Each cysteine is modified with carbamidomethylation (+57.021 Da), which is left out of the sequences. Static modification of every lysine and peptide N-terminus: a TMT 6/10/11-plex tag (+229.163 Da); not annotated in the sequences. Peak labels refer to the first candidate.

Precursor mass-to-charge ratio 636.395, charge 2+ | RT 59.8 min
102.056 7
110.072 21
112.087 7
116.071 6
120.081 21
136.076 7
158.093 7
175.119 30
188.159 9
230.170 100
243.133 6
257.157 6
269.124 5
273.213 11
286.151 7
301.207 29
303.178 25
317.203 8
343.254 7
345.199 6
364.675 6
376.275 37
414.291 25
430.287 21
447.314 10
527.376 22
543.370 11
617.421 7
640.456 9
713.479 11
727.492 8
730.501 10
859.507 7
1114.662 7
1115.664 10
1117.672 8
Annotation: imm. E 102.056; imm. R-NH3 112.087; y1-NH3+ 158.093; y1+ 175.119; tag ion 230.170; a1+ 273.213; y2-NH3+ 286.151; b1+ 301.207; y2+ 303.178; b2+ 414.291; b3+ 527.376; b4+ 640.456; b5+ 727.492
Shortlist:
1. AILLSLEQR - 99%
Modified residues: only the fixed ones | Elemental formula: C54[13C]4H103N14[15N]O16 | Theoretical neutral mass: 1270.7812 Da | Matched intensity: 54% | Backbone bonds with an ion: 7 of 8 | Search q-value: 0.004 | Measured neutral mass: 1270.775 Da
Probable second peptide in the scan: SLILGIAK (2+, m/z 636.93): y1+ 376.275; b2+ 430.287; y2+ 447.314; b3+ 543.370; y4+ 617.421; b5+ 713.479; y5+ 730.501

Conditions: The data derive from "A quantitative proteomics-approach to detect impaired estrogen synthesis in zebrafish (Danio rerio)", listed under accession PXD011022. Sample source (organism): Danio rerio. Zebrafish were exposed for 21 days to the aromatase inhibitor fadrozole at 0, 0.1, 1 and 10 µg/L in a fish short-term reproduction assay to link aromatase inhibition with reproductive effects. Liver and gonad proteomes of each sex were quantified by TMT-6plex, with the dose groups and replicates pooled into one multiplexed run per tissue. Sample conditions: material: testis; time: 21 days exposure. Enzymatic digestion was performed using trypsin. Acquisition was done on Q Exactive.